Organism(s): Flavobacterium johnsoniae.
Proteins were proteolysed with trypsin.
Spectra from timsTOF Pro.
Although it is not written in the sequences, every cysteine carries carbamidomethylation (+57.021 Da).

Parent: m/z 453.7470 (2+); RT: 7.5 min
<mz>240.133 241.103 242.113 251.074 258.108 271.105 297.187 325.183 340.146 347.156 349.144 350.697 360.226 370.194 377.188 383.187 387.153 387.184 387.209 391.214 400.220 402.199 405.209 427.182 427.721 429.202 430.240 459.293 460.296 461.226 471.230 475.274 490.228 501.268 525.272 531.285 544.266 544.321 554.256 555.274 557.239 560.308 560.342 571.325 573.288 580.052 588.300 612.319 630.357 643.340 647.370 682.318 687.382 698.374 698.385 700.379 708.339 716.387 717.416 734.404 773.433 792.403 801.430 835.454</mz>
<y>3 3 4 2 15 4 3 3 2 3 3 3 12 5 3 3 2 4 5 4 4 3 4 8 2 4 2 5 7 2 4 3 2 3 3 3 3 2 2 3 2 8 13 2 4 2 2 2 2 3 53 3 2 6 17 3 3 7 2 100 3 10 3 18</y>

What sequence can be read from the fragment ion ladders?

Precursor m/z 453.7470 at 2+ works out to 905.479 Da neutral mass.

y ions: C-terminus first, starting mass water plus a proton (19.018):
y ion 360.226: +341.208 = residues left unassigned
y ion 459.293: +99.067 = V
y ion 560.342: +101.049 = T
y ion 647.370: +87.028 = S
y ion 734.404: +87.034 = S
y ion 835.454: +101.050 = T
Step from the final y ion to the whole peptide (MH+): 71.03 = A

Reading, N- to C-terminus: ATSSTV[341.208] (unresolved stretches are given as masses).

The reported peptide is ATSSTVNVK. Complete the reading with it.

NVK accounts for the 341.208 gap (calc. 341.206).
Whole peptide: calculated 905.482 Da, measured 905.479.

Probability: 99%
Ion assignments: 242.11 = b3-H2O, 347.16 = b4, 360.23 = y3, 402.20 = internal STVN, 459.29 = y4, 560.34 = y5, 647.37 = y6, 716.39 = y7-H2O, 734.40 = y7, 835.45 = y8